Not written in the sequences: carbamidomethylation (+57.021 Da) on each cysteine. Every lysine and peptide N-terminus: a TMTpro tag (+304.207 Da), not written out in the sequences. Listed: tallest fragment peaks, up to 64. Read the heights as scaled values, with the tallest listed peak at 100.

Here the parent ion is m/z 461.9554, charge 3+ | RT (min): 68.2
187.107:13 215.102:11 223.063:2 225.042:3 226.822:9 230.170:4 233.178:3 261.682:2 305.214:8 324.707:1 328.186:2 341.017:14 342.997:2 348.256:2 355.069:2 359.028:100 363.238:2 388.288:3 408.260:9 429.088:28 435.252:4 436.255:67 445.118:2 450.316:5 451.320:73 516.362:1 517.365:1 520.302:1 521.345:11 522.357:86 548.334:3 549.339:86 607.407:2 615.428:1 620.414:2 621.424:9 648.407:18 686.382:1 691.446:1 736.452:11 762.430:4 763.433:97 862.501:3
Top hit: MIVDVAK
How sure: 0.50
Runners-up: MLVDVAK, 0.50
I/L variants: identical fragment masses.
Neutral mass: 1382.844 Da
Fragment annotation for the first candidate:
763.433,b4
549.339,b2
522.357,y2
451.320,y1
436.255,b1
648.407,b3
187.107,VD-CO internal
521.345,a2
736.452,y4
215.102,VD internal
621.424,y3
408.260,a1
305.214,cleaved tag
862.501,b5
328.186,IVD internal
620.414,a3
261.682,y2++

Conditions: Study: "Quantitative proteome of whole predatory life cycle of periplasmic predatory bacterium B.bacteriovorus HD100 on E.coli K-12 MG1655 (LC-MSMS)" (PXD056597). Organism(s): Bdellovibrio bacteriovorus HD100. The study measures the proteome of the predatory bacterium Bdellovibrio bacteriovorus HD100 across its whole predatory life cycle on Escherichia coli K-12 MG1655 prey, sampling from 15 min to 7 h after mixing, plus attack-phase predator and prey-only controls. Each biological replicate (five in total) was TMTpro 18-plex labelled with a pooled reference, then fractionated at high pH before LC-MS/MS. Sample details: strain: HD100 and K-12 MG1655; material: cell pellet; genotype: wild type; medium: Ca/HEPES buffer. The protease here was trypsin. Analysis was carried out on Orbitrap Fusion Lumos.